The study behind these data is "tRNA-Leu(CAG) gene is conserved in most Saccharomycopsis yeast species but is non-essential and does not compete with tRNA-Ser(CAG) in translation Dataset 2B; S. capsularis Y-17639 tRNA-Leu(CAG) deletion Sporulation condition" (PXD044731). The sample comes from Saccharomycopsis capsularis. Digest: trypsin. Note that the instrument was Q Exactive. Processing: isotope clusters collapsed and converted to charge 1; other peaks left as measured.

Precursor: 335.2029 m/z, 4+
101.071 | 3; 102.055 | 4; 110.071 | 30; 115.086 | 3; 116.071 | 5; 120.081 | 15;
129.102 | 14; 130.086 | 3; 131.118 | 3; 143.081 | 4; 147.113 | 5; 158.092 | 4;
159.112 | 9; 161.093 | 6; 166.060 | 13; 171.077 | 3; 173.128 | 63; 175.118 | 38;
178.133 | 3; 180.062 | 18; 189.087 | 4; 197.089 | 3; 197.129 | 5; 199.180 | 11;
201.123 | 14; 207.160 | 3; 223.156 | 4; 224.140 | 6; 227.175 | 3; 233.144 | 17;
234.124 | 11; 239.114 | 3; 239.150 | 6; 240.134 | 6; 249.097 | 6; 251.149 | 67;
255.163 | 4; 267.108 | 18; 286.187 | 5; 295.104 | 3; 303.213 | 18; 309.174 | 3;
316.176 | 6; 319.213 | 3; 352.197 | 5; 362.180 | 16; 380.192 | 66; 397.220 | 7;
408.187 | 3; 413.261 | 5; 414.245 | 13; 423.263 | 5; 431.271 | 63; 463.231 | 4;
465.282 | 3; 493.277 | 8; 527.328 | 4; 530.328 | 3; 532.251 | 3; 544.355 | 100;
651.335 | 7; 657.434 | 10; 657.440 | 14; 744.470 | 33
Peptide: IHELTSLIQKR 99%
Mods: none; Calculated mass: 1336.7827 Da; Intensity explained: 75%; From protein: Small ribosomal subunit protein uS3 (DASC09_042380, A0AAV5QRY9); Residues: 66-76; Order not fixed by the main ion series: I1-H2
Peak labels:
101.071 | 3 Q immonium; 102.055 | 4 E immonium; 110.071 | 30 H immonium; 115.086 | 3 none; 116.071 | 5 none; 120.081 | 15 none;
129.102 | 14 none; 130.086 | 3 none; 131.118 | 3 none; 143.081 | 4 none; 147.113 | 5 none; 158.092 | 4 y1-17;
159.112 | 9 none; 161.093 | 6 int. TS-28; 166.060 | 13 none; 171.077 | 3 int. TS-18; 173.128 | 63 int. SL-28; 175.118 | 38 y1;
178.133 | 3 none; 180.062 | 18 none; 189.087 | 4 int. TS; 197.089 | 3 none; 197.129 | 5 none; 199.180 | 11 int. LI-28;
201.123 | 14 int. SL; 207.160 | 3 none; 223.156 | 4 a2; 224.140 | 6 none; 227.175 | 3 int. LI; 233.144 | 17 none;
234.124 | 11 none; 239.114 | 3 int. HE-28; 239.150 | 6 none; 240.134 | 6 none; 249.097 | 6 int. HE-18; 251.149 | 67 b2;
255.163 | 4 none; 267.108 | 18 int. HE; 286.187 | 5 y2-17; 295.104 | 3 none; 303.213 | 18 y2; 309.174 | 3 none;
316.176 | 6 none; 319.213 | 3 none; 352.197 | 5 a3; 362.180 | 16 b3-18; 380.192 | 66 b3; 397.220 | 7 none;
408.187 | 3 none; 413.261 | 5 y3-18; 414.245 | 13 y3-17; 423.263 | 5 y7^2; 431.271 | 63 y3; 463.231 | 4 none;
465.282 | 3 a4; 493.277 | 8 b4; 527.328 | 4 y4-17; 530.328 | 3 none; 532.251 | 3 none; 544.355 | 100 y4;
651.335 | 7 none; 657.434 | 10 none; 657.440 | 14 y5; 744.470 | 33 y6